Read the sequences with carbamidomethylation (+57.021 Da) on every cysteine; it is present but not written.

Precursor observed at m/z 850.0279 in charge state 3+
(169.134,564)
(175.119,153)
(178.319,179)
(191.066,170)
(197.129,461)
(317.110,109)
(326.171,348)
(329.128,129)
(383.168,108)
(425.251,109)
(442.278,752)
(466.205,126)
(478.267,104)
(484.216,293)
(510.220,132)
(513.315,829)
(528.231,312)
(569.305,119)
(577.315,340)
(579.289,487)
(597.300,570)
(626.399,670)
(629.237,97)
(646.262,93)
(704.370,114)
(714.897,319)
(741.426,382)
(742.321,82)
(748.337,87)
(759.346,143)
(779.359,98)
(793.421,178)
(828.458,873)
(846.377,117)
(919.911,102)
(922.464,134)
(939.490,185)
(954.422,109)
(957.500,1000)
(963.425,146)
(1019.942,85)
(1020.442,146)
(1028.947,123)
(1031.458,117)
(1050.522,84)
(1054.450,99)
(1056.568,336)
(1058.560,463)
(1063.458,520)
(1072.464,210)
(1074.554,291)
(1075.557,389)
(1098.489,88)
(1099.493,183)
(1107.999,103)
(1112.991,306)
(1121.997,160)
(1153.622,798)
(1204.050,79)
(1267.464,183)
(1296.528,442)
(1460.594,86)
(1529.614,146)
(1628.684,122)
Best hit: CSVQNGLLGCYPDRFGTCQGSGD
Conf.: 0.60
Precursor neutral mass: 2547.062 Da
Fragment assignments:
m/z 191.066: y2+
m/z 317.110: y4-H2O+
m/z 329.128: b3-H2O+
m/z 629.237: b6-NH3+
m/z 646.262: b6+
m/z 742.321: b7-NH3+
m/z 759.346: b7+
m/z 954.422: b17-H2O++
m/z 1072.464: b10-NH3+
m/z 1296.528: y12+

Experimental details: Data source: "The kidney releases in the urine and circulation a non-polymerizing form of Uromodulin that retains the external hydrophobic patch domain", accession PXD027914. The sample under study is from Homo sapiens. Experimental condition: method: Orbitrap Fusion Lumos, trypsin digest, EThcD. Digestion was done with trypsin. Peptide fragmentation: HCD.